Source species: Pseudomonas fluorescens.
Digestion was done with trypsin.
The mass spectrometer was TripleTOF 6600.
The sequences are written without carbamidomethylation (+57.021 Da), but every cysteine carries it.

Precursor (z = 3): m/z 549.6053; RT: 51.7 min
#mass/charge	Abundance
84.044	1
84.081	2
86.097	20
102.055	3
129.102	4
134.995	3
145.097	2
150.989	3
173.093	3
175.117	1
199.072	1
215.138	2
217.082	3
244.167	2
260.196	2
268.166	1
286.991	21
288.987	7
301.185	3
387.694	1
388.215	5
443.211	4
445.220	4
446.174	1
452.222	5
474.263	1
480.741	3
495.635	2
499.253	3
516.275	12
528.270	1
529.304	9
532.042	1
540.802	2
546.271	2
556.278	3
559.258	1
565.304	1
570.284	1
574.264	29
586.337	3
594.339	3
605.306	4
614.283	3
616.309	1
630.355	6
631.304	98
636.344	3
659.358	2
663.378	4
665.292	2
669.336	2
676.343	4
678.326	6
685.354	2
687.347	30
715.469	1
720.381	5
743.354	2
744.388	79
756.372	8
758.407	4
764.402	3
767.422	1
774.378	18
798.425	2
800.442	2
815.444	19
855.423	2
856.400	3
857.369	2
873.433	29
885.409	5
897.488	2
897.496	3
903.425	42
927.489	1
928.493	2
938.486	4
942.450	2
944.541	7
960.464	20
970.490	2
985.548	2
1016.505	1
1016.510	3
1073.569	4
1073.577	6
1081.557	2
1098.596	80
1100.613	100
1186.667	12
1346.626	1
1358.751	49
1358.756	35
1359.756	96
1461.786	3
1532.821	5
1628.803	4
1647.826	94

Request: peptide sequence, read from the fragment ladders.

With m/z 549.6053 and charge 3+, the precursor has a neutral mass of 1645.794 Da.

y ions: C-terminus first, starting mass water plus a proton (19.018):
y2 244.167: +225.149 = tentatively K + P, order unknown
y3 301.185: +57.018 = G
y4 388.215: +87.030 = S
y5 516.275: +128.060 = Q
y6 631.304: +115.029 = D
y7 744.388: +113.084 = L/I
y8 873.433: +129.045 = E
y9 960.464: +87.031 = S
What remains between the final y ion and the whole peptide (MH+)? 686.34 = a stretch of undetermined residues

From the N-terminus, the b series, with one proton (1.007) as its origin:
b ion 445.220: +444.213 = a stretch of undetermined residues
b ion 574.264: +129.044 = E
b ion 687.347: +113.083 = L/I
b ion 774.378: +87.031 = S
b ion 903.425: +129.047 = E
b ion 1016.510: +113.085 = L/I
b ion 1346.626: +330.116 = a stretch of undetermined residues
Remaining mass between the last b ion and MH+ - H2O: 282.16 = a stretch of undetermined residues

Sequence with mass gaps: [gap 444.213]ELSELDQSG[gap 225.149]. L stands for leucine or isoleucine, which have the same mass.

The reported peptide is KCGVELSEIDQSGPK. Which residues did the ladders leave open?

The gap of 444.213 is KC[Carbamidomethyl]GV, calculated 444.215.
The gap of 225.149 is PK, calculated 225.148.
Whole peptide: calculated 1645.798 Da, measured 1645.794.

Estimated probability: 99%
Fragment assignments: 84.044 (imm. E-18), 84.081 (imm. K-17), 86.097 (imm. L/I), 102.055 (imm. E), 129.102 (y1-18), 244.167 (y2), 301.185 (y3), 387.694 (b7^2), 388.215 (y4), 443.211 (b8-18^2), 445.220 (b4), 446.174 (CGVE internal), 452.222 (b8^2), 480.741 (y9^2), 499.253 (y5-17), 516.275 (y5), 528.270 (y10-18^2), 546.271 (a5), 574.264 (b5), 614.283 (y6-17), 631.304 (y6), 659.358 (a6), 665.292 (b12-17^2), 669.336 (b6-18), 687.347 (b6), 744.388 (y7), 756.372 (b7-18), 774.378 (b7), 855.423 (y8-18), 856.400 (y8-17), 873.433 (y8), 885.409 (b8-18), 903.425 (b8), 942.450 (y9-18), 960.464 (y9), 1016.510 (b9), 1346.626 (b12)